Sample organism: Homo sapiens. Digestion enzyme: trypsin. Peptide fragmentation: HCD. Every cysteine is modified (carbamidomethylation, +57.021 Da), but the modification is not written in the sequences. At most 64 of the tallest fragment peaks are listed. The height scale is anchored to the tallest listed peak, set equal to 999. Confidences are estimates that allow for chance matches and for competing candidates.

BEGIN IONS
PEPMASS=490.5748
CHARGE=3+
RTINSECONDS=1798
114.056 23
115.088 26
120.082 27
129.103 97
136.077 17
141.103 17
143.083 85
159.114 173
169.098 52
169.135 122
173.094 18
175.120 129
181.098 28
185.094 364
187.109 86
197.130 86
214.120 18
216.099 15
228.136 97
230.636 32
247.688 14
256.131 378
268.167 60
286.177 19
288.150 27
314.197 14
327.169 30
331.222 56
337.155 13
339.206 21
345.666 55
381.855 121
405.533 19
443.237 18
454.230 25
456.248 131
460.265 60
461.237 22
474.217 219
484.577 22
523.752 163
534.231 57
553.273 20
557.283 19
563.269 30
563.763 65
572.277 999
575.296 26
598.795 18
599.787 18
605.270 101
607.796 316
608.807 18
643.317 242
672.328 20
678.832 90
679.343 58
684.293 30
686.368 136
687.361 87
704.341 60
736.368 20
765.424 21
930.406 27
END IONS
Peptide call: (ac)-AAAAPVAADDDERR - high
Calculated monoisotopic mass: 1468.6906 Da | Precursor mass error: +8.1 ppm | Bonds covered: 11 of 13 | Protein: Rab GTPase-binding effector protein 2 (RABEP2, Q9H5N1) | Organism: Homo sapiens | Stretches of unproven order: A7-D9
Identified fragments: [(175.120, "y1"), (331.222, "y2"), (460.265, "y3"), (230.636, "y3++"), (575.296, "y4"), (288.150, "y4++"), (345.666, "y5++"), (474.217, "y8++"), (523.752, "y9++"), (572.277, "y10++"), (607.796, "y11++"), (405.533, "y11+++"), (643.317, "y12++"), (678.832, "y13++"), (114.056, "b1"), (185.094, "b2"), (256.131, "b3"), (327.169, "b4"), (314.197, "y2-NH3"), (443.237, "y3-NH3"), (557.283, "y4-H2O"), (337.155, "y5-NH3++"), (930.406, "y8-NH3"), (563.269, "y10-H2O++"), (563.763, "y10-NH3++"), (598.795, "y11-H2O++"), (228.136, "a3"), (484.577, "prec-H2O+++"), (115.088, "internal AA-CO"), (141.103, "internal AP-CO"), (143.083, "internal AA"), (169.098, "internal AP"), (169.135, "internal PV-CO"), (197.130, "internal PV"), (214.120, "internal AAA"), (268.167, "internal APV"), (339.206, "internal AAPV"), (454.230, "internal PVAAD")]